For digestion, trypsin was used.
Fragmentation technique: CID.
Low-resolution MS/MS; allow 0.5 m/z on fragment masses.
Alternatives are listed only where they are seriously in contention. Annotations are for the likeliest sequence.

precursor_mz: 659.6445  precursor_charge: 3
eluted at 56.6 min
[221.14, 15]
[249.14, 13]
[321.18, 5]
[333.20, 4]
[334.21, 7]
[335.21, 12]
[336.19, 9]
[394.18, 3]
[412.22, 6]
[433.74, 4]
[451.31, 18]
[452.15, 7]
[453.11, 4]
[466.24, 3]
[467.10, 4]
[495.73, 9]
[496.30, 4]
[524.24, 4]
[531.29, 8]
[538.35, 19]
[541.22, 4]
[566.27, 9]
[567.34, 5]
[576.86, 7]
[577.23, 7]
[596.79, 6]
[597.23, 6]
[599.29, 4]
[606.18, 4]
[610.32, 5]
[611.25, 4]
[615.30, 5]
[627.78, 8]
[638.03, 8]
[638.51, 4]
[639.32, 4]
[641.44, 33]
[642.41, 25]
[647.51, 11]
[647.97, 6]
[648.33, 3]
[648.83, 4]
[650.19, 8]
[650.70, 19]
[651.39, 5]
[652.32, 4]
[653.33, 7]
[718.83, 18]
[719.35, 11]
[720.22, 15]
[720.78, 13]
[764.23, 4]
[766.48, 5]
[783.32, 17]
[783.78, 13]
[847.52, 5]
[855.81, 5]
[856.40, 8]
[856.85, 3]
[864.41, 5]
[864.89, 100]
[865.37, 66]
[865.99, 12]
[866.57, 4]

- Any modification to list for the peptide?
  Yes. Modification entry: a TMTpro tag on K14.

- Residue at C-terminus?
  Lysine, i.e. K.

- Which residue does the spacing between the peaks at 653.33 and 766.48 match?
  The peaks are 113.15 apart, matching leucine or isoleucine (L/I) with residue mass 113.08.

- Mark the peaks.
  451.31 y1 | 538.35 y2 | 653.33 y3 | 766.48 y4 | 495.73 y6^2 | 531.29 y7^2 | 718.83 y10^2 | 783.32 y11^2 | 864.89 y12^2 | 249.14 b2 | 412.22 b3 | 541.22 b4 | 720.22 b12^2 | 394.18 b3-H2O | 221.14 a2 | 452.15 y1 iso1

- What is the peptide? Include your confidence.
  TFYEDEMASHLDSK[TMTpro], 99%

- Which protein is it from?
  A-kinase anchor protein 8-like (AKAP8L, Q9ULX6), residues 398 to 411.